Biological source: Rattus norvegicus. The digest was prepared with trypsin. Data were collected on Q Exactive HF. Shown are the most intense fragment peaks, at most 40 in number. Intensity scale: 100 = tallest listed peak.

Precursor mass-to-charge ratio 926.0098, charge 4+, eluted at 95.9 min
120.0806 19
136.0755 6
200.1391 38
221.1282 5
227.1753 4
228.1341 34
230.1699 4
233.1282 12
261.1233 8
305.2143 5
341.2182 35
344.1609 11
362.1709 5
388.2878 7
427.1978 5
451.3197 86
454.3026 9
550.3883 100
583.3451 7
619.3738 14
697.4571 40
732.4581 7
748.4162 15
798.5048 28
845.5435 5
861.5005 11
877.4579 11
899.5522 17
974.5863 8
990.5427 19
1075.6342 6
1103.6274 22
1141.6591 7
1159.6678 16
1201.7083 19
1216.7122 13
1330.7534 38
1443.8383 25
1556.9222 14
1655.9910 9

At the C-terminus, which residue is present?
Lysine, K.

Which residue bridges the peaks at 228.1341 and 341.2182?
A difference of 113.0841 is observed; it matches leucine or isoleucine (L/I), residue mass 113.0841.

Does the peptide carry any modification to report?
Yes. To report: a TMTpro tag on K8 and a TMTpro tag on K28.

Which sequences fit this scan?
1. NIILEEGK(tmtpro)EILVGDVGQTVDDPYTTFVK(tmtpro) (0.99)

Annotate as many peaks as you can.
m/z 120.0806: Imm-F
m/z 136.0755: Imm-Y
m/z 200.1391: a2
m/z 227.1753: int. II
m/z 228.1341: b2
m/z 233.1282: int. PY-CO
m/z 261.1233: int. PY
m/z 305.2143: cleaved tag
m/z 341.2182: b3
m/z 344.1609: int. PYT-H2O
m/z 362.1709: int. PYT
m/z 451.3197: y1
m/z 454.3026: b4
m/z 550.3883: y2
m/z 583.3451: b5
m/z 619.3738: int. EGK(tmtpro)
m/z 697.4571: y3
m/z 732.4581: int. GK(tmtpro)EI
m/z 748.4162: int. EEGK(tmtpro)
m/z 798.5048: y4
m/z 899.5522: y5
m/z 1141.6591: y7-H2O
m/z 1159.6678: y7
m/z 1201.7083: b8
m/z 1330.7534: b9
m/z 1443.8383: b10
m/z 1556.9222: b11
m/z 1655.9910: b12

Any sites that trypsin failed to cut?
The missed-cleavage count is 1, with no cut after K8.

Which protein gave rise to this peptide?
Cofilin-1 (Cfl1, P45592), residues 46 to 73 (not unique: other genes encoding it, 1).